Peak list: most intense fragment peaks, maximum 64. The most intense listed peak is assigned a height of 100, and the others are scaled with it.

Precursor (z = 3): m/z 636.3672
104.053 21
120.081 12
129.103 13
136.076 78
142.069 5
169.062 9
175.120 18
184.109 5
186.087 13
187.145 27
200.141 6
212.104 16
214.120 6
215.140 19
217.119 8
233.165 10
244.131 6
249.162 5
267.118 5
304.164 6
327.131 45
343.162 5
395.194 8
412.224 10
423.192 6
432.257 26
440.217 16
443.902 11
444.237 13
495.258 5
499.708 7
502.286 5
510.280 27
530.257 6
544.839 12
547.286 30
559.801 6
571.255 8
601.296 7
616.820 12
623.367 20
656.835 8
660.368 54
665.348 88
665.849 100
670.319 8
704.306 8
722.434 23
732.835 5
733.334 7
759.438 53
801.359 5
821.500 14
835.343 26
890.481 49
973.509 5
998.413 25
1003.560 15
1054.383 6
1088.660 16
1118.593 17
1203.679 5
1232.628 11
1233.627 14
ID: TLVNLYDPGLVVLPTHR
Conf.: confident
Modified residues: none
Formula: C88H143N23O24
Error: +6.4 ppm
Source protein: Uncharacterized conserved protein, DUF1015 family (SAMN02745219_02445, A0A1M6IWM8)
Peptide ends: one end was not made by the enzyme
Marked peaks:
104.053 21 unassigned
120.081 12 unassigned
129.103 13 unassigned
136.076 78 imm Y
142.069 5 unassigned
169.062 9 unassigned
175.120 18 y1
184.109 5 unassigned
186.087 13 unassigned
187.145 27 a2
200.141 6 unassigned
212.104 16 unassigned
214.120 6 unassigned
215.140 19 b2
217.119 8 unassigned
233.165 10 unassigned
244.131 6 unassigned
249.162 5 unassigned
267.118 5 unassigned
304.164 6 unassigned
327.131 45 unassigned
343.162 5 unassigned
395.194 8 unassigned
412.224 10 unassigned
423.192 6 unassigned
432.257 26 unassigned
440.217 16 unassigned
443.902 11 unassigned
444.237 13 unassigned
495.258 5 unassigned
499.708 7 unassigned
502.286 5 unassigned
510.280 27 y4
530.257 6 unassigned
544.839 12 y10 2+
547.286 30 unassigned
559.801 6 unassigned
571.255 8 unassigned
601.296 7 unassigned
616.820 12 unassigned
623.367 20 y5
656.835 8 unassigned
660.368 54 unassigned
665.348 88 unassigned
665.849 100 unassigned
670.319 8 unassigned
704.306 8 unassigned
722.434 23 y6
732.835 5 unassigned
733.334 7 unassigned
759.438 53 unassigned
801.359 5 unassigned
821.500 14 y7
835.343 26 unassigned
890.481 49 unassigned
973.509 5 b9
998.413 25 unassigned
1003.560 15 unassigned
1054.383 6 unassigned
1088.660 16 y10
1118.593 17 unassigned
1203.679 5 y11
1232.628 11 unassigned
1233.627 14 unassigned

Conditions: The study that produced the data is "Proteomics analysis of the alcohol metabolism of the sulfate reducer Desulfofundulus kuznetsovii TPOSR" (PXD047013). The sample was taken from Desulfofundulus sp. TPOSR. Experimental condition: strain: TPOSR (DSM 110707); genome: GCF_011393055.1; material: cells; treatment: lactate (20 mM) as electron donor; time: mid-exponential phase. The proteins were cleaved with trypsin. The mass spectrometer used was Orbitrap Exploris 480, with HCD as the fragmentation method.